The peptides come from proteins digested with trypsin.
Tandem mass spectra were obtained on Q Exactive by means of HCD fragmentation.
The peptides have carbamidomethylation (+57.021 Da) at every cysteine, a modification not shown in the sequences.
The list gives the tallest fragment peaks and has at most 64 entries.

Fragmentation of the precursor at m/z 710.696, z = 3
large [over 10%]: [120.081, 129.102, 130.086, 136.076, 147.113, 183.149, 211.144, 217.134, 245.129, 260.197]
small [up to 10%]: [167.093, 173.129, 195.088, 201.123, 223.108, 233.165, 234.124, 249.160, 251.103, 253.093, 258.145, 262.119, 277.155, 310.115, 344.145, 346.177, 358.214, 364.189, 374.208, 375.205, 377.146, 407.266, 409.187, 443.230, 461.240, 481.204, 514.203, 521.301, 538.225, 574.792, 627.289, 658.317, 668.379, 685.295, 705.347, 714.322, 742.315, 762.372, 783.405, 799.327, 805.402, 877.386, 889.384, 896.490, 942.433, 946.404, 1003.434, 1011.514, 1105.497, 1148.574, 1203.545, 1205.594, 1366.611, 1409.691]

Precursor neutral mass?
A neutral mass of 2129.066 Da follows from (m/z − 1.00728) × 3.

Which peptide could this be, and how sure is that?
FPLYSLGFGHDLDFNFLK [confident, 99%]

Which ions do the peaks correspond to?
120.08	Imm-F
183.15	int PL-CO
136.08	Imm-Y
211.14	int PL
217.13	a2
147.11	y1
245.13	b2
129.10	y1-H2O
130.09	y1-NH3
260.20	y2
249.16	int LY-CO
262.12	int FN
668.38	y5
1011.51	y8
173.13	int SL-CO
407.27	y3
346.18	int LYS-H2O
251.10	int YS
277.16	int LY
201.12	int SL
310.12	int GHD
1205.59	y10
374.21	int PLY
358.21	b3
364.19	int LYS
258.15	int SLG
783.41	y6
896.49	y7
253.09	int HD
195.09	int GH
409.19	int FNF
223.11	int YS-CO
377.15	int DFN
574.79	y9²⁺
167.09	int GH-CO
1409.69	y12
481.20	int HDLD
1148.57	y9
705.35	y12²⁺
375.21	int NFL
234.12	int FN-CO
461.24	int PLYS
344.15	int DLD